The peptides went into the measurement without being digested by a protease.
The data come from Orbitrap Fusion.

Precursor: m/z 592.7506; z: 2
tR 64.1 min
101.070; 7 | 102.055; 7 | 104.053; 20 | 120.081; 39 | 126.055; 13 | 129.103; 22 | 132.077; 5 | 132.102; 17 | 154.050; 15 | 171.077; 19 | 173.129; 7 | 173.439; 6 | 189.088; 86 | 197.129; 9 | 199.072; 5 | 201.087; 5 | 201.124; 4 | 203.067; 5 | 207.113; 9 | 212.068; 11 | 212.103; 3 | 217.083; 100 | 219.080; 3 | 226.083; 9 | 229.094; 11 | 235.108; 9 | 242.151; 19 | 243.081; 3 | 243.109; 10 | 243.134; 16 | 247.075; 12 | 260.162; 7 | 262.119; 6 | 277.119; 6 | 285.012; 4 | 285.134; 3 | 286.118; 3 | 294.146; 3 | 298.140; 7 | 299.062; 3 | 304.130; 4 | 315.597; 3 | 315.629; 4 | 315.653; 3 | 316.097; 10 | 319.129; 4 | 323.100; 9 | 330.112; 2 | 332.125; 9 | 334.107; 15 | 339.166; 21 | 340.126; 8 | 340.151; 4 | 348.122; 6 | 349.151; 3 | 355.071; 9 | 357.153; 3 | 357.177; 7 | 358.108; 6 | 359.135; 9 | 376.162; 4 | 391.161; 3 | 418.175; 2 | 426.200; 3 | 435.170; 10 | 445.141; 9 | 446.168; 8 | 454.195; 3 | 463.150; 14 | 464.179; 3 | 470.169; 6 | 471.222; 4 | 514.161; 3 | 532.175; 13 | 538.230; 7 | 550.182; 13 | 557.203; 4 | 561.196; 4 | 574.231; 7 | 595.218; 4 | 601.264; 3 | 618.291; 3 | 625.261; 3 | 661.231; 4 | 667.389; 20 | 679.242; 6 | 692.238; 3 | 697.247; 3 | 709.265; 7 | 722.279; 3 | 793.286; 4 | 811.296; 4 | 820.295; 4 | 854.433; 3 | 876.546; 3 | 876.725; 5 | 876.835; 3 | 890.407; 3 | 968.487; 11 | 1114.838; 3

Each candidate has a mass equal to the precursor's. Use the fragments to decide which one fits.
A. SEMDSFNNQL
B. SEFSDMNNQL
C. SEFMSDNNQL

A. Per candidate, the matched b and y ions number 8 for A, 5 for B and 5 for C.

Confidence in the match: 0.99
Fragment annotation: 132.102 = y1, 260.162 = y2, 217.083 = b2, 348.122 = b3, 463.150 = b4, 550.182 = b5, 697.247 = b6, 811.296 = b7, 242.151 = y2-H2O, 243.134 = y2-NH3, 357.177 = y3-NH3, 471.222 = y4-NH3, 618.291 = y5-NH3, 199.072 = b2-H2O, 330.112 = b3-H2O, 445.141 = b4-H2O, 532.175 = b5-H2O, 679.242 = b6-H2O, 793.286 = b7-H2O, 189.088 = a2, 203.067 = internal DS, 207.113 = internal SF-CO, 219.080 = internal MD-CO, 229.094 = internal NN, 235.108 = internal SF, 243.109 = internal NQ, 247.075 = internal MD, 262.119 = internal FN, 316.097 = internal MDS-H2O, 334.107 = internal MDS, 349.151 = internal SFN, 357.153 = internal NNQ, 376.162 = internal FNN, 464.179 = internal DSFN, 101.070 = immonium Q, 102.055 = immonium E, 104.053 = immonium M, 120.081 = immonium F